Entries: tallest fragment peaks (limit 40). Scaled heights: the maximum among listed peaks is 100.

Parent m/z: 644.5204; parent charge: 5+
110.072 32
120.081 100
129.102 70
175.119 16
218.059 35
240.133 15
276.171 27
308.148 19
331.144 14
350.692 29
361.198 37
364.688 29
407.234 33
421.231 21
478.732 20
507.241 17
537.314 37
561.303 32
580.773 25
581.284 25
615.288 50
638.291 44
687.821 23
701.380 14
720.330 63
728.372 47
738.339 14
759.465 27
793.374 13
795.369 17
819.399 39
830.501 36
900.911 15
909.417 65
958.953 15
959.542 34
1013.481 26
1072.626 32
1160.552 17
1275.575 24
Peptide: FSKHDIIGEFKVPMNTVDFGHVTEEWR
Confidence: firm, 99%
Mods: none
Elemental formula: C147H216N38O42S
Error: +0.0 ppm
Share of listed intensity explained: 65%
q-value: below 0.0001
Taxon: Mus musculus
Precursor neutral mass: 3217.566 Da
Fragment assignments:
110.07 immonium H
120.08 immonium F
175.12 y1
276.17 int(FK)
308.15 b5^2+
361.20 y2
364.69 b6^2+
421.23 b7^2+
478.73 y7^2+
507.24 y8^2+
580.77 y9^2+
615.29 b5
638.29 y10^2+
687.82 y11^2+
701.38 b12^2+
720.33 y5
728.37 b6
793.37 y20^3+
795.37 y13^2+
819.40 y6
900.91 y15-NH3^2+
909.42 y15^2+
958.95 y16^2+
1013.48 y8
1160.55 y9
1275.58 y10

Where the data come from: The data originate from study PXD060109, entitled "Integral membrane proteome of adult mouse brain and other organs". Species: Mus musculus. Enzyme used for proteolysis: trypsin.